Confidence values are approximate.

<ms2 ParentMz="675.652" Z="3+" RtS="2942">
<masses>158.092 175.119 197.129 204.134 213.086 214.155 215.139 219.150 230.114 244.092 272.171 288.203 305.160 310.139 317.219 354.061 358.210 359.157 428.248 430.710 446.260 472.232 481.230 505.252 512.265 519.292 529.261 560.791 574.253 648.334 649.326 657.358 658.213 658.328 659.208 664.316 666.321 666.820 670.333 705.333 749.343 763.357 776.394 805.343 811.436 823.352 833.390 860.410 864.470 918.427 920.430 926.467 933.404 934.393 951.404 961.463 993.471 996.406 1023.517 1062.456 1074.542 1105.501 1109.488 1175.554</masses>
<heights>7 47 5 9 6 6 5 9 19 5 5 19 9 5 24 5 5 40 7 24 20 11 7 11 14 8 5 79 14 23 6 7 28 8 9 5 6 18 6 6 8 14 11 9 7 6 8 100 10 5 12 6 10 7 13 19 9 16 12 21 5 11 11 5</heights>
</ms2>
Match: EDSKTFDQLTPDESKER
Estimated probability: 99%
Could also be: none
Modified residues: none | Monoisotopic mass: 2023.9334 Da | Intensity explained: 36% | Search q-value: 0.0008 | From protein: Reticulocalbin-1 (RCN1, Q15293) | Protein's organism: Homo sapiens | Residues the ladder does not order: E1-D7, S14-E16
Ion assignments:
158.09 y1-NH3
175.12 y1
430.71 y7^2+
472.23 y8-H2O^2+
481.23 y8^2+
519.29 y4
529.26 y9-NH3^2+
648.33 y5
763.36 y6
805.34 b7-H2O
823.35 b7
860.41 y7
933.40 b8-H2O
934.39 b8-NH3
951.40 b8
961.46 y8
1074.54 y9

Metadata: The origin of the sample is Homo sapiens. Sample conditions: material: cells; extract: anti-Flag immunoprecipitation. Proteolysis was carried out with trypsin. Acquisition details: instrument Q Exactive HF, fragmentation HCD.